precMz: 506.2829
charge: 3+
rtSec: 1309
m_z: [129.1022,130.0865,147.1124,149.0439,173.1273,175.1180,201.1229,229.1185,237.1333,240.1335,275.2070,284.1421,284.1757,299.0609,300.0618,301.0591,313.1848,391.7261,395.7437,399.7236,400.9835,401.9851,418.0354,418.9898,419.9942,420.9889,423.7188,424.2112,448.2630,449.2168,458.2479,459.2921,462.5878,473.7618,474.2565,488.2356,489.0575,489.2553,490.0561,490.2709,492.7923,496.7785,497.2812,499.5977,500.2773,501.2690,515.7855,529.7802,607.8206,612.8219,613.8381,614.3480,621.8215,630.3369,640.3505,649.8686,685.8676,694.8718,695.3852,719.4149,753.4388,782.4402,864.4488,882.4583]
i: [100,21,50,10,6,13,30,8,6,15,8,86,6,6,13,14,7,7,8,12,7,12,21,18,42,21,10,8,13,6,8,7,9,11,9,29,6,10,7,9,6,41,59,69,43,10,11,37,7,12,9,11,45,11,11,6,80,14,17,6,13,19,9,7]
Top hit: RRPQPYPYPSKK (0.99)
Modifications: none | Molecular formula: C70H109N21O17 | Theoretical neutral mass: 1515.8310 Da | Precursor mass error: -2.7 ppm | Explained intensity: 35% | Source protein: Thioredoxin-related transmembrane protein 1 (TMX1, Q9H3N1)
Matched peaks: {"y1-H2O": 129.1022, "b11++": 685.8676, "y1": 147.1124, "b10++": 621.8215, "prec-H2O+++": 500.2773, "b8++": 529.7802, "y1-NH3": 130.0865, "b6++": 399.7236, "b10-H2O++": 612.8219, "y8++": 490.2709, "y2": 275.2070, "y4": 459.2921, "PSK internal": 313.1848, "y6": 719.4149}

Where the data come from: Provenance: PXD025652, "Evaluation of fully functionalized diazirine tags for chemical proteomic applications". Organism: Homo sapiens. Proteins were subjected to digestion with trypsin. Setup: Orbitrap Fusion Lumos, HCD.